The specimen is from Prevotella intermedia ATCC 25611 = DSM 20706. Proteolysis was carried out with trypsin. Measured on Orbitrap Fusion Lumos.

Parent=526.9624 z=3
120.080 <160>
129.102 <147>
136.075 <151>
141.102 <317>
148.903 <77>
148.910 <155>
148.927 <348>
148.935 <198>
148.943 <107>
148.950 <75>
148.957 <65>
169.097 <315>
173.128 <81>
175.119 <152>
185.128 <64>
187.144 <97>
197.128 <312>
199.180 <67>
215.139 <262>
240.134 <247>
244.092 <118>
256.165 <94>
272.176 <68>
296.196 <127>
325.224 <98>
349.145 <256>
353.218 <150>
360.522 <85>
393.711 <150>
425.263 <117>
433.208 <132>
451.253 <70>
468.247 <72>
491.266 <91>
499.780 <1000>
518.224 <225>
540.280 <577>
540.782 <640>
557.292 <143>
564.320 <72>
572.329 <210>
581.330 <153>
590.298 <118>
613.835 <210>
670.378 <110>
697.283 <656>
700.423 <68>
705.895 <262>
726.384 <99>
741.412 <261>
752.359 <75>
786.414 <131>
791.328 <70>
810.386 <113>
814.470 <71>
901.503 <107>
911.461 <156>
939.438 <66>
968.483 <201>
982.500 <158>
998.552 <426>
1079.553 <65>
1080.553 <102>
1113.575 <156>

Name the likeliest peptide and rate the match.
PAALLDPSNKFHLR
Assignment confidence: confident

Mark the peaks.
499.78 y8^2+, 998.55 y8, 141.10 a2, 169.10 b2, 705.90 y12^2+, 741.41 y13^2+, 240.13 b3, 572.33 y4, 613.84 y10^2+, 120.08 imm(F), 1113.58 y9, 581.33 b6, 175.12 y1, 353.22 b4, 557.29 y9^2+, 425.26 y3, 670.38 y11^2+, 901.50 y7, 325.22 a4, 256.17 internal-AAL, 491.27 y8-17^2+, 814.47 y6, 451.25 y7^2+, 700.42 y5, 185.13 internal-AL

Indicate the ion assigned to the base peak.
m/z 499.780, ion y8^2+, the last 8 residues (PSNKFHLR), charge 2+.

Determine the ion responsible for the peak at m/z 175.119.
Peak m/z 175.119 -> y1: the last residue (R), charge 1+.

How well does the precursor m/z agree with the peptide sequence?
Theoretical m/z = 526.9632, thus error = -1.5 ppm.

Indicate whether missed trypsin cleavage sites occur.
The missed-cleavage count is 1, with no cut after K10.